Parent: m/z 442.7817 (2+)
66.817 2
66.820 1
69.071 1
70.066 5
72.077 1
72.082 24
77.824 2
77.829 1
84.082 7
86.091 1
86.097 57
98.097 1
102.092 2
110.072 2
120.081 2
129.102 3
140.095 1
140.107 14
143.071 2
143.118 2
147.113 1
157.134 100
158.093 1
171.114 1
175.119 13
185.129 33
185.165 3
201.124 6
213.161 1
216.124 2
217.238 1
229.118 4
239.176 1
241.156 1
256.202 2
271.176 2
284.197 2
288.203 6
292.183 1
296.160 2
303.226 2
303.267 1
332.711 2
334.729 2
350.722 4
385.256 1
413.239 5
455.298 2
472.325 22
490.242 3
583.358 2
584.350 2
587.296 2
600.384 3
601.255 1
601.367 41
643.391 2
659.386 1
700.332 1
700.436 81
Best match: AIVEK[Propionyl]LR (confidence 90%)
Formula: C40H73N11O11 | Mass error: -0.3 ppm | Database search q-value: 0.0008 | Species: Homo sapiens | Precursor neutral mass: 883.549 Da | Residues the ladder does not order: A1-I2
Peaks accounted for: y1 at 175.12; y2 at 288.20; y3 at 472.33; y4 at 601.37; y5 at 700.44; y5(2+) at 350.72; b2 at 185.13; b3 at 284.20; b4 at 413.24; y1-17 at 158.09; y2-17 at 271.18; y3-17 at 455.30; y4-18 at 583.36; y4-18(2+) at 292.18; a2 at 157.13; a3 at 256.20; internal IV-28 at 185.17; internal VE-28 at 201.12; internal IV at 213.16; internal VE at 229.12; imm. V at 72.08; imm. L/I at 86.10

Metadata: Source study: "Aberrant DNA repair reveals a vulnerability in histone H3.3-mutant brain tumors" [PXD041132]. The biological material was derived from Homo sapiens. Experimental condition: strain: U2OS; material: cells (histone gel bands from total extract). Digestion enzyme: trypsin. Which instrument and fragmentation? Q Exactive HF and HCD.